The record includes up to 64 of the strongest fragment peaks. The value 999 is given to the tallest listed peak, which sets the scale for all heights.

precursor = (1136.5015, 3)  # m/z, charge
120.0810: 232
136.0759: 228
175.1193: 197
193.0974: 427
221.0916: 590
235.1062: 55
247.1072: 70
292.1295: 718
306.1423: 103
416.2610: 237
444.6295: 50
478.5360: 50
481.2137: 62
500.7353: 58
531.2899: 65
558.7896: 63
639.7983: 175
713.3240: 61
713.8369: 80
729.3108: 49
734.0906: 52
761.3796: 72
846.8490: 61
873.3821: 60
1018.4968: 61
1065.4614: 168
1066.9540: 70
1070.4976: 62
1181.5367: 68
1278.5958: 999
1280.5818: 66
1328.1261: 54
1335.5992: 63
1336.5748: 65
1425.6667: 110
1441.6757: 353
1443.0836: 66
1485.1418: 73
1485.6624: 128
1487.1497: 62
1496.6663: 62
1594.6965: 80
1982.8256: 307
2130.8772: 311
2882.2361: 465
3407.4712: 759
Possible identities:
1. GYAFSPDHEMQREFESAFPYQETEDQLR | strong
Molecular formula: C150H211N39O51S
Theoretical neutral mass: 3406.4837 Da
Error: -0.3 ppm
Matched intensity: 77%
Bond coverage: 13 of 27
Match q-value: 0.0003
Species: Bacillus subtilis
Neutral mass: 3406.483 Da
Residues the ladder does not order: G1-Y2, P6-D7, H8-A17, Q21-E22, T23-E24, Q26-L27
What each peak is:
y10 1278.5958
p 3407.4712
b3 292.1295
b2 221.0916
y23 2882.2361
a2 193.0974
b17 1982.8256
y3 416.2610
immonium F 120.0810
immonium Y 136.0759
y1 175.1193
y10²⁺ 639.7983
b18²⁺ 1065.4614
y11 1425.6667
int. AFS 306.1423
y24²⁺ 1485.1418
y6 761.3796
y9 1181.5367
y4 531.2899
y21²⁺ 1335.5992
y8 1018.4968
y11²⁺ 713.3240
y7-NH3 873.3821
y8-H2O²⁺ 500.7353
int. YA 235.1062

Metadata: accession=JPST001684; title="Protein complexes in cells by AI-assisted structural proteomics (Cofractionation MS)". The sample comes from Bacillus subtilis subsp. subtilis str. 168. Sample details: strain: 168. Digestion: trypsin. Run on Q Exactive.